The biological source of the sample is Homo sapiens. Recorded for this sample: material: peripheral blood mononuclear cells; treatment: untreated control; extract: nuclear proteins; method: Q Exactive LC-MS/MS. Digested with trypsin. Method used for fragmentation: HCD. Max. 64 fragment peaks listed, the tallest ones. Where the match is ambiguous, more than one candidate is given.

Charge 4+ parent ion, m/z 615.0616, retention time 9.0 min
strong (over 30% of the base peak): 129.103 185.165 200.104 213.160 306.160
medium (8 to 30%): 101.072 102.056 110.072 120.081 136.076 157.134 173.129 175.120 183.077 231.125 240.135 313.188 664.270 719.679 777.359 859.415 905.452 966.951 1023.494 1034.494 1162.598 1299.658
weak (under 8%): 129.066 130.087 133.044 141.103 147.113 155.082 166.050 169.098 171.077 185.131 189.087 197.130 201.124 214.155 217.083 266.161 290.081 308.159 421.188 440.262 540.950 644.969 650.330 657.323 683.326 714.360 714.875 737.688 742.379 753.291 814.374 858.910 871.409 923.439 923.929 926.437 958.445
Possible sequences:
- VIAQLSEC(+57.02)EKHKEKINEDMR - very high
Modifications: carbamidomethylation on C8
Formula: C102H173N31O35S2
Matched intensity: 69%
Backbone bonds with an ion: 14 of 19
Protein: DNA repair protein RAD50 (RAD50, Q92878)
Protein's organism: Homo sapiens
Precursor neutral mass: 2456.217 Da
Order not fixed by the main ion series: V1-I2, A3-Q4, C8-K10, N16-E17
Assigned peaks: {"immonium Q": 101.07, "immonium E": 102.06, "immonium H": 110.07, "immonium C(cam)": 133.04, "int IA-28": 157.13, "int LS-28": 173.13, "y1": 175.12, "int IA": 185.13, "a2": 185.17, "int SE-28": 189.09, "int AQ": 200.10, "int LS": 201.12, "b2": 213.16, "int SE": 217.08, "int KH": 266.16, "int EC(+57.02)": 290.08, "y2": 306.16, "int IAQ": 313.19, "y3": 421.19, "y15^3+": 644.97, "y10^2+": 650.33, "y5": 664.27, "y6": 777.36, "y13^2+": 858.91, "y13^2+ iso1": 859.42, "y7": 905.45, "y14^2+": 923.44, "y15-17^2+": 958.45, "y15^2+": 966.95, "y16^2+": 1023.49, "y8": 1034.49, "y9": 1162.60, "y10": 1299.66}